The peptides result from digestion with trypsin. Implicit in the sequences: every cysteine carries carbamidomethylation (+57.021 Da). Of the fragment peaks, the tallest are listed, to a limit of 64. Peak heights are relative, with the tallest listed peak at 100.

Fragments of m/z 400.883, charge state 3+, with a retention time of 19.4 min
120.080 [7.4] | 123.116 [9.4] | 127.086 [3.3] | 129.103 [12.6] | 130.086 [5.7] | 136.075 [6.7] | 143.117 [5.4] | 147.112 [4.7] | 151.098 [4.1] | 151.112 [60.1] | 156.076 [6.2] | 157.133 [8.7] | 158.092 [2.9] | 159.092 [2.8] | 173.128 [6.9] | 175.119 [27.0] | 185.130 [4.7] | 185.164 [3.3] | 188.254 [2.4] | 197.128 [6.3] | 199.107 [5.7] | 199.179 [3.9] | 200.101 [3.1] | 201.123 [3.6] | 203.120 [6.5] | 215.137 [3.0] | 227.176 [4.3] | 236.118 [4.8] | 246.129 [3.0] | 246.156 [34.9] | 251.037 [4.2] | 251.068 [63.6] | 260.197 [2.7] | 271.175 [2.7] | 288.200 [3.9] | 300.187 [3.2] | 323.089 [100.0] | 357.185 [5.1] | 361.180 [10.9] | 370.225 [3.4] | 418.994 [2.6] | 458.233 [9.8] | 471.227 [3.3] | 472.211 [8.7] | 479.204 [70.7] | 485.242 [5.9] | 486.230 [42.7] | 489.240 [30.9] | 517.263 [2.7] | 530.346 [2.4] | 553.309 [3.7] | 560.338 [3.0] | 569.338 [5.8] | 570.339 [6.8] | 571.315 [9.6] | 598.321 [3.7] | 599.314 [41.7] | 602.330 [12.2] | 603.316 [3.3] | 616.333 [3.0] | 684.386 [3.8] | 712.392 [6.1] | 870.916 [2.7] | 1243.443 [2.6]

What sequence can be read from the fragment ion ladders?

Precursor at m/z 400.883 and 3+, hence neutral mass 1199.627 Da.

y series (read from the C-terminus; start 19.018, water plus a proton):
y1 175.119: +156.101 = R
y2 246.156: +71.037 = A
y3 361.180: +115.024 = D
y4 489.240: +128.060 = Q
y5 602.330: +113.090 = L/I
MH+ - last y ion: 598.30 = a gap, not read here

b series, N-terminal end first, starting from the mass of a proton (1.007):
b? 357.185: +356.178 = a gap, not read here
b? 486.230: +129.045 = possibly E
b? 599.314: +113.084 = L/I
b? 712.392: +113.078 = L/I

Partial sequence: <gap 356.178><gap 129.045>LLQDAR. Leu and Ile weigh the same, so both are written L.

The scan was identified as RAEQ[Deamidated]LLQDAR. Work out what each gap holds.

The gap of 356.178 is RAE, calculated 356.181.
The gap of 129.045 is Q[Deamidated], calculated 129.043.
Whole peptide: calculated 1199.626 Da, measured 1199.627.

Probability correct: 99%
Identified fragments:
mz,ion
158.092,y1-NH3
175.119,y1
236.118,y4-H2O^2
246.156,y2
357.185,b3
361.180,y3
458.233,a4
471.227,y4-H2O
472.211,y4-NH3
486.230,b4
489.240,y4
571.315,a5
599.314,b5
602.330,y5
712.392,b6